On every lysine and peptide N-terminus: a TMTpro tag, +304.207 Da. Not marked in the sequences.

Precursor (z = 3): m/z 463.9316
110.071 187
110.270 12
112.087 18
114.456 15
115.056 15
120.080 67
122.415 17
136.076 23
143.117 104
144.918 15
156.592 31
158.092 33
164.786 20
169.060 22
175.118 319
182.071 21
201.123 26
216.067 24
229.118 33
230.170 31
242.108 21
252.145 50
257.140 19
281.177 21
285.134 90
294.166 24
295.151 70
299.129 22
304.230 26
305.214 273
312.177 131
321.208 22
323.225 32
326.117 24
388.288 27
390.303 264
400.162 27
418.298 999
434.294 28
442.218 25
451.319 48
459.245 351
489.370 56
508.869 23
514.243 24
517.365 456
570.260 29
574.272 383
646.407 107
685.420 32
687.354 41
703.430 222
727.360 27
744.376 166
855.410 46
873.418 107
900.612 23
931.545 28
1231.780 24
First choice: LVEGLDFHR
Reliability: 0.99
Chemical formula: C57[13C]7H101N15[15N]2O17 | Calculated monoisotopic mass: 1388.7737 Da | Error: -0.5 ppm | Share of listed intensity explained: 85% | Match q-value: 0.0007 | Source protein: Calcium/calmodulin-dependent protein kinase type II subunit alpha (Camk2a, P11798) | Protein's organism: Mus musculus | Termini: one end was not made by the enzyme | Order not fixed by the main ion series: none
Identified fragments: [(175.118, "y1+"), (312.177, "y2+"), (156.592, "y2++"), (459.245, "y3+"), (574.272, "y4+"), (687.354, "y5+"), (744.376, "y6+"), (873.418, "y7+"), (418.298, "b1+"), (517.365, "b2+"), (646.407, "b3+"), (703.430, "b4+"), (931.545, "b6+"), (158.092, "y1-NH3+"), (294.166, "y2-H2O+"), (295.151, "y2-NH3+"), (442.218, "y3-NH3+"), (855.410, "y7-H2O+"), (685.420, "b4-H2O+"), (390.303, "a1+"), (489.370, "a2+"), (201.123, "int VE-CO"), (229.118, "int VE"), (257.140, "int FH-CO"), (285.134, "int FH"), (400.162, "int DFH"), (110.071, "imm H"), (112.087, "imm R-NH3"), (120.080, "imm F"), (305.214, "tag ion")]

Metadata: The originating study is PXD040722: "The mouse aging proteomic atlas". Origin (species): Mus musculus. Proteomic atlas of aging across eight mouse tissues (aorta, brain, heart, kidney, liver, lung, gastrocnemius muscle, abdominal skin) from male mice aged 6, 15, 24 and 30 months, with 4 biological replicates per age. Whole-tissue lysates and, for five tissues, a low-soluble protein-enriched fraction were analysed with TMT16plex labelling, so each multiplexed run combines all ages. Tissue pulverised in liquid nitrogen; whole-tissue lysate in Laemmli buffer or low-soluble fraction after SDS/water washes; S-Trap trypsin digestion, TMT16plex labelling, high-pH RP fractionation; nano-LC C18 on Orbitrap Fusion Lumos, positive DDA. Sample details: strain: C57BL/6J; genotype: wild type; mixed in run: ages 6, 15, 24 and 30 months. Protein cleavage by trypsin. Spectrometer: Orbitrap Fusion Lumos.